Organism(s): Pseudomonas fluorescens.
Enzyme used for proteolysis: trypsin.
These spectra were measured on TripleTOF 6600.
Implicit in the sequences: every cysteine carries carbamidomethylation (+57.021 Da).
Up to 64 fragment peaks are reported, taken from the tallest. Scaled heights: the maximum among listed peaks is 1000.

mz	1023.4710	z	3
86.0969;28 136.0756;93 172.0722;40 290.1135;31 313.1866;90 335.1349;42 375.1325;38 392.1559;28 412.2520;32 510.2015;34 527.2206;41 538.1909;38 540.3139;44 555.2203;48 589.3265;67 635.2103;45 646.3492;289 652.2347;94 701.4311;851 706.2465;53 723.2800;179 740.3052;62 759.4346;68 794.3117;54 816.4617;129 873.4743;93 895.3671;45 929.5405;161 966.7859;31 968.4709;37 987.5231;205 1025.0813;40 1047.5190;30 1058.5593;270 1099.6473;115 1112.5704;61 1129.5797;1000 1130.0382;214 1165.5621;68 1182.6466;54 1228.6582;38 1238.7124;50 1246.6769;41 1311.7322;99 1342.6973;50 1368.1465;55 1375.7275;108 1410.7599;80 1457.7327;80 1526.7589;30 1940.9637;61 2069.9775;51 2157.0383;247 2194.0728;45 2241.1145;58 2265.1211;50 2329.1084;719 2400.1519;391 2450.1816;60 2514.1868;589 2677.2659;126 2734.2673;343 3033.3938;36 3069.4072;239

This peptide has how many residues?
Residues: 28.

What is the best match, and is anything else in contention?
GNYGYNAATSEYGDMVEM[+15.9949]GILDPTKVTR [secure]

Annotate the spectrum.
{"y6+": 701.4311, "y21+": 2329.1084, "y23+": 2514.1868, "y22+": 2400.1519, "y25+": 2734.2673, "y19+": 2157.0383, "b7-NH3+": 723.2800, "y8+": 929.5405, "y7+": 816.4617, "y24+": 2677.2659, "y10+": 1099.6473, "y12+": 1375.7275, "y12-CH4SO+": 1311.7322, "b6-NH3+": 652.2347, "imm Y": 136.0756, "b7+": 740.3052, "y17+": 1940.9637, "y23-CH4SO+": 2450.1816, "b8-NH3+": 794.3117, "y18+": 2069.9775, "y21-CH4SO+": 2265.1211, "b5+": 555.2203, "y20-CH4SO+": 2194.0728, "b9-NH3+": 895.3671, "b3+": 335.1349, "y11+": 1246.6769, "b2+": 172.0722, "y11-H2O+": 1228.6582, "b4-NH3+": 375.1325, "b5-NH3+": 538.1909, "b4+": 392.1559, "imm L/I": 86.0969}

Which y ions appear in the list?
y6, y7, y8, y10, y11, y12, y17, y18, y19, y21, y22, y23, y24 and y25.

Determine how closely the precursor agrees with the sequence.
We calculate m/z 1023.4707, so the error is +0.3 ppm.